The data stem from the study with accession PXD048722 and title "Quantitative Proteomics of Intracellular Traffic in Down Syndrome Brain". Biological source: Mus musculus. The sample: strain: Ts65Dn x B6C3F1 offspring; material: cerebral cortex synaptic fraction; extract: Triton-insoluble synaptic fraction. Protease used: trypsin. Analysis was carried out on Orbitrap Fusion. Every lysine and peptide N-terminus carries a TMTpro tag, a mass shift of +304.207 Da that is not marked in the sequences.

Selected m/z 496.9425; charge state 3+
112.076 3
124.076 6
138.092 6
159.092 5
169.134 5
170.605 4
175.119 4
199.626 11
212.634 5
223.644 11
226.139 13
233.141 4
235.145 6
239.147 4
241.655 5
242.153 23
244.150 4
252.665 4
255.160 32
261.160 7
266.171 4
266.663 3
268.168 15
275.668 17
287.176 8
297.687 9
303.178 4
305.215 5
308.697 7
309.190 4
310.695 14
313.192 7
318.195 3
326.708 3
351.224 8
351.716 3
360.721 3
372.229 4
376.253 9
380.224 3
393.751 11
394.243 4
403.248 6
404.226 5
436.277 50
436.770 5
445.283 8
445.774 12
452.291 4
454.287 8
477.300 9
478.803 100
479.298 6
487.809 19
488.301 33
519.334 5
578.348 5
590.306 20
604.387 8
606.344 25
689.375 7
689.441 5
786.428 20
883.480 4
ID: ATEPPVWTGAR
Reliability: confident
Error: -0.0 ppm; Share of listed intensity explained: 18%; Cleavages seen: 9 of 10; Measured neutral mass: 1487.806 Da
Peak identities: 175.119 [y1] | 303.178 [y3] | 404.226 [y4] | 590.306 [y5] | 689.375 [y6] | 786.428 [y7] | 883.480 [y8] | 376.253 [b1] | 477.300 [b2] | 606.344 [b3] | 578.348 [a3] | 159.092 [imm W] | 305.215 [intact tag]